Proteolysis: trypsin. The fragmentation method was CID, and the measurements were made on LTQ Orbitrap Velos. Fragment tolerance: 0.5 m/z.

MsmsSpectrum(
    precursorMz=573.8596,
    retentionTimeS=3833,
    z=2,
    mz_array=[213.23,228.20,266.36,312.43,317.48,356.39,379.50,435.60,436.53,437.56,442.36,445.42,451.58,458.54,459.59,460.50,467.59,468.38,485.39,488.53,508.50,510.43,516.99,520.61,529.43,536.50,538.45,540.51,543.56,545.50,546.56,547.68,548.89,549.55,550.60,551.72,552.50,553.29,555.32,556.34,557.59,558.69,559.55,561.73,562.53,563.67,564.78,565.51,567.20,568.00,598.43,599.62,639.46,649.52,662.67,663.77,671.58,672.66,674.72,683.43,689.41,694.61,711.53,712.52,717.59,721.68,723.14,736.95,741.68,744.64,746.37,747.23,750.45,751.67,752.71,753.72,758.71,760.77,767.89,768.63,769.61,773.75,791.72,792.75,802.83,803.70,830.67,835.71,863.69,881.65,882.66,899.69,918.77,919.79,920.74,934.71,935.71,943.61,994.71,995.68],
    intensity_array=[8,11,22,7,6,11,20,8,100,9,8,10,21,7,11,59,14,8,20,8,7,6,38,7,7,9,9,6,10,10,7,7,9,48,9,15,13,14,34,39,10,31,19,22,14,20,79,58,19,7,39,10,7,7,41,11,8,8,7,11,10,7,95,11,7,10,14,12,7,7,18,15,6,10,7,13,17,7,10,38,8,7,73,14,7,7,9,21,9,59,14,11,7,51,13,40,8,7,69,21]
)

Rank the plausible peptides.
GGIQELIGLIK(+6.02)
Confidence in the match: high, 99%
Alternatives: none

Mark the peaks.
b3+ at 228.20; y2+ at 266.36; b4+ at 356.39; y3+ at 379.50; y4+ at 436.53; y4+ isotope at 437.56; y8++ at 460.50; b5+ at 485.39; y9++ at 516.99; y10++ at 545.50; y5+ at 549.55; y5+ isotope at 550.60; precursor-H2O++ at 564.78; b6+ at 598.43; b6+ isotope at 599.62; y6+ at 662.67; y6+ isotope at 663.77; b7-NH3+ at 694.61; b7+ at 711.53; b7+ isotope at 712.52; b8+ at 768.63; b8+ isotope at 769.61; y7-H2O+ at 773.75; y7+ at 791.72; y7+ isotope at 792.75; b9-H2O+ at 863.69; b9+ at 881.65; b9+ isotope at 882.66; y8+ at 919.79; y8+ isotope at 920.74; b10+ at 994.71; b10+ isotope at 995.68

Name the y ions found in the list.
y2, y3, y4, y5, y6, y7, y8, y9 and y10.